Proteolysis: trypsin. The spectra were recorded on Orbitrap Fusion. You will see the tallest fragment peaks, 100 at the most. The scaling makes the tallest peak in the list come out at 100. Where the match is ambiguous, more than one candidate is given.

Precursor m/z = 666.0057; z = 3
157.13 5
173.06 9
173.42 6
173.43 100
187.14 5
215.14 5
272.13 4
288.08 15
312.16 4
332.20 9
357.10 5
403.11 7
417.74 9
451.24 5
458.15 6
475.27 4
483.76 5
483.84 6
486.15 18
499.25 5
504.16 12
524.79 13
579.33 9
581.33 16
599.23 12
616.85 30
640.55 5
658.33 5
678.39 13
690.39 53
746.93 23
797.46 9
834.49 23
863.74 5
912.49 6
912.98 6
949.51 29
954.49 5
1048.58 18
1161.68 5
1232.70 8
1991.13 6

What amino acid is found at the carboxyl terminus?
Arginine, symbol R.

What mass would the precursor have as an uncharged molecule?
M = (m/z − 1.00728) × 3 = 1994.995 Da.

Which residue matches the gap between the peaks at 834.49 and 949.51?
The peaks are 115.02 apart, matching aspartate (D) with residue mass 115.03.

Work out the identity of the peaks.
173.06: b2
187.14: TL-CO internal
215.14: TL internal
272.13: VDG internal
288.08: b3
332.20: LFA internal
403.11: b4
417.74: y7++
451.24: y3
486.15: b5-H2O
504.16: b5
524.79: y9++
579.33: y4
581.33: y10++
599.23: b6-H2O
616.85: y11++
678.39: y5
690.39: y12++
746.93: y13++
797.46: y14++
834.49: y7
912.49: y16++
949.51: y8
1048.58: y9
1232.70: y11

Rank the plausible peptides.
GN(+0.98)DDTLFALVDGVVKFER (95%)

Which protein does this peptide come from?
Large ribosomal subunit protein bL27 (rpmA, A0ABV1DGA7, Enterocloster hominis), residues 62 to 79.

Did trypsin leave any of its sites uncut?
The enzyme failed to cut after K15, giving a count of 1.

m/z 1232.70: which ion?
At m/z 1232.70: y11, corresponding to the last 11 residues (ALVDGVVKFER), charge 1+.